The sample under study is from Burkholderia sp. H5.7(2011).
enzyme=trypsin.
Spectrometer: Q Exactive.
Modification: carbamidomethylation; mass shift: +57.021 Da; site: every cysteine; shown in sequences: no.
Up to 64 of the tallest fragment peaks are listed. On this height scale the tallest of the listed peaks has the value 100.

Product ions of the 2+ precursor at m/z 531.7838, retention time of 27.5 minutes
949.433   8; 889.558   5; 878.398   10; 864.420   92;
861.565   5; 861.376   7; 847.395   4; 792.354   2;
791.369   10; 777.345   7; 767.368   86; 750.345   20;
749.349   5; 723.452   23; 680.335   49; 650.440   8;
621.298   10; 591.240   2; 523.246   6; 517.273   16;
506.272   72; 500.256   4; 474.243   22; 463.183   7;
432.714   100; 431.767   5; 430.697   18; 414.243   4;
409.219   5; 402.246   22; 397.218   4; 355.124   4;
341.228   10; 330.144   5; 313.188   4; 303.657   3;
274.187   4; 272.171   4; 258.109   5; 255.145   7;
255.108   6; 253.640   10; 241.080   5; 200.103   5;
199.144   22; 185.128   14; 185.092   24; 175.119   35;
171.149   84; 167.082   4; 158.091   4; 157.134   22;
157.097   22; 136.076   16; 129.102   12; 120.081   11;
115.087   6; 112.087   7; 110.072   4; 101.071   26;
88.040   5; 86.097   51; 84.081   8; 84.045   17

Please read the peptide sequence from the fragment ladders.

The precursor appears at m/z 531.7838 with charge 2+; its neutral mass is 1061.553 Da.

y series, read from the C-terminus, beginning at water plus a proton (19.018):
y1 175.119: +156.101 = R
y2 274.187: +99.068 = V
y3 402.246: +128.059 = Q
y4 517.273: +115.027 = D
y5 680.335: +163.062 = Y
y6 767.368: +87.033 = S
y7 864.420: +97.052 = P
Difference between MH+ and the last y ion: 198.14 = possibly V + V

The steps fix [gap 198.14]PSYDQVR, where a mass stands for residues that they leave open.

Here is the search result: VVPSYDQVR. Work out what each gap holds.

198.14 Da is VV, whose residues add up to 198.137.
Its calculated mass is 1061.551 Da, and the precursor gives 1061.553.

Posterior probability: 0.99
Marked peaks: 175.119 y(1) | 274.187 y(2) | 402.246 y(3) | 517.273 y(4) | 680.335 y(5) | 767.368 y(6) | 864.420 y(7) | 432.714 y(7)++ | 199.144 b(2) | 158.091 y(1)-NH3 | 750.345 y(6)-NH3 | 847.395 y(7)-NH3 | 171.149 a(2) | 157.097 internal-PS-CO | 167.082 internal-PS-H2O | 185.092 internal-PS | 463.183 internal-PSYD | 591.240 internal-PSYDQ | 84.045 imm. Q-NH3 | 88.040 imm. D | 101.071 imm. Q | 112.087 imm. R-NH3 | 136.076 imm. Y
Likely interfering peptide: LAQEDPSFR (2+, m/z 531.76): 185.128 b(2) | 313.188 b(3) | 409.219 y(3) | 506.272 y(4) | 621.298 y(5) | 878.398 y(7) | 949.433 y(8)